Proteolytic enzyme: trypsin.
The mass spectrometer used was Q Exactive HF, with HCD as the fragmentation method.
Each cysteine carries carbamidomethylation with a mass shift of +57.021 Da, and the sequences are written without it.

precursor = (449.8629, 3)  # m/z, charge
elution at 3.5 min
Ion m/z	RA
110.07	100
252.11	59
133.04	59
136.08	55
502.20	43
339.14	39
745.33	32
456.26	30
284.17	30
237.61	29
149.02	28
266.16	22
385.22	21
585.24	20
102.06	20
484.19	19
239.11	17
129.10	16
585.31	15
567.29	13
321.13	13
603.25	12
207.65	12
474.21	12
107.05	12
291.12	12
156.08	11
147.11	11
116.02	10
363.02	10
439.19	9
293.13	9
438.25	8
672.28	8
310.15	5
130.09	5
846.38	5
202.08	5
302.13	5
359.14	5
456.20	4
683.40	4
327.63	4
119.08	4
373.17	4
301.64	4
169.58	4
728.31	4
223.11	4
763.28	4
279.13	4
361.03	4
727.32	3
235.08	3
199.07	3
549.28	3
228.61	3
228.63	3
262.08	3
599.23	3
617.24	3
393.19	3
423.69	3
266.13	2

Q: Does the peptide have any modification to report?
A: Modifications to report: none.

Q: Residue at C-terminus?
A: K, that is, lysine.

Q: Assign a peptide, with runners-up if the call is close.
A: HNSYTCEATHK
Estimated probability: 0.99

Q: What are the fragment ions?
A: 147.11: y1; 284.17: y2; 385.22: y3; 456.26: y4; 228.63: y4^2; 585.31: y5; 745.33: y6; 373.17: y6^2; 846.38: y7; 423.69: y7^2; 252.11: b2; 339.14: b3; 502.20: b4; 603.25: b5; 302.13: b5^2; 763.28: b6; 129.10: y1-H2O; 130.09: y1-NH3; 266.16: y2-H2O; 438.25: y4-H2O; 567.29: y5-H2O; 727.32: y6-H2O; 728.31: y6-NH3; 235.08: b2-NH3; 321.13: b3-H2O; 484.19: b4-H2O; 585.24: b5-H2O; 293.13: b5-H2O^2; 474.21: a4; 202.08: int(NS); 239.11: int(TH); 262.08: int(TC); 310.15: int(ATH); 439.19: int(EATH); 102.06: immonium E; 110.07: immonium H; 133.04: immonium C(cam); 136.08: immonium Y